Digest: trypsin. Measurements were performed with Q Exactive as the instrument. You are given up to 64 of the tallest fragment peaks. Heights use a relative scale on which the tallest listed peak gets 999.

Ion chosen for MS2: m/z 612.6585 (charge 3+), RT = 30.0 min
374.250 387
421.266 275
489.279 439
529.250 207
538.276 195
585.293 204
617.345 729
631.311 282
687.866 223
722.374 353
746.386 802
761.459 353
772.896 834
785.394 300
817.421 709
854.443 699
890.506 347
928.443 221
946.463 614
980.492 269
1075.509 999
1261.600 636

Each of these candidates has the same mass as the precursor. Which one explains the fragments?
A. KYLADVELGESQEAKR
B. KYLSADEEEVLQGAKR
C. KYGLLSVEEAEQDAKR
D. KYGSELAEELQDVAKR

The answer is C, KYGLLSVEEAEQDAKR. The b and y ions that match come to 3 for A, 3 for B, 13 for C and 3 for D.

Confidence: firm, 99%
Ions assigned: y3+ = 374.250; y4+ = 489.279; y9-H2O++ = 529.250; y5+ = 617.345; y11++ = 631.311; y6+ = 746.386; b7+ = 761.459; y14++ = 772.896; y7+ = 817.421; y15++ = 854.443; b8+ = 890.506; y8-H2O+ = 928.443; y8+ = 946.463; y9+ = 1075.509; y11+ = 1261.600